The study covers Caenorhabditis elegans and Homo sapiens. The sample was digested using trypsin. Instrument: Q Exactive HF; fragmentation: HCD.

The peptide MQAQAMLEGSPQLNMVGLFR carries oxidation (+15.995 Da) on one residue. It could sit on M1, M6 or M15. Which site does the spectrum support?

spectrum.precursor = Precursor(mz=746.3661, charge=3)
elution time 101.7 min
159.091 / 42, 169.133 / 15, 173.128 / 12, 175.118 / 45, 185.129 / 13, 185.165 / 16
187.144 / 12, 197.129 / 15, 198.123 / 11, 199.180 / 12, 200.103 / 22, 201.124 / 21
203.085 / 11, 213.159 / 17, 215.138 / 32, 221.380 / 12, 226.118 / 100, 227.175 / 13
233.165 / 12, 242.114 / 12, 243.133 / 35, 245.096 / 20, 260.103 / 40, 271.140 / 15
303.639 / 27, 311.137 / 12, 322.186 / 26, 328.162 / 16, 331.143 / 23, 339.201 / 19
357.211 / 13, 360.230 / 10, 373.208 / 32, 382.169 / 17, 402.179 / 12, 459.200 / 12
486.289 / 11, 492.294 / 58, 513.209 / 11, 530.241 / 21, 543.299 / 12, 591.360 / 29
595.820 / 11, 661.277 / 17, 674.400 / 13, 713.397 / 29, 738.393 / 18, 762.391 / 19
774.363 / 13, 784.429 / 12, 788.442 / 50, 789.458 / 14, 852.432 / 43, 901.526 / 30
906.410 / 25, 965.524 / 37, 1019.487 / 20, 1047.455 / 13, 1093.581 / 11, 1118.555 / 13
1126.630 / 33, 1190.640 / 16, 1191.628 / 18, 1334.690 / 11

The assignment to M15 agrees with y(6) at 738.393, y(7) at 852.432 and y(8) at 965.524, while the assignment to M6 does not. With the modification on M15 there is a fit to b(2) at 260.103, y(7) at 852.432 and y(8) at 965.524; with it on M1 there is not. Position of the modification: M15. Written out: MQAQAMLEGSPQLNM[+15.9949]VGLFR.

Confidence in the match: 99%
Fragment matches: y(1) 175.118, y(2) 322.186, y(4) 492.294, y(5) 591.360, y(6) 738.393, y(7) 852.432, y(8) 965.524, y(9) 1093.581, y(10) 1190.640, y(10)++ 595.820, y(12) 1334.690, b(2) 260.103, b(3) 331.143, b(4) 459.200, b(5) 530.241, b(6) 661.277, b(7) 774.363, b(10) 1047.455, y(6)-CH4SO 674.400, y(7)-CH4SO 788.442, y(8)-CH4SO 901.526, y(10)-CH4SO 1126.630, b(5)-NH3 513.209, GSP internal 242.114, AQA internal 271.140, QAQ internal 328.162, PQL internal 339.201, AQAM internal 402.179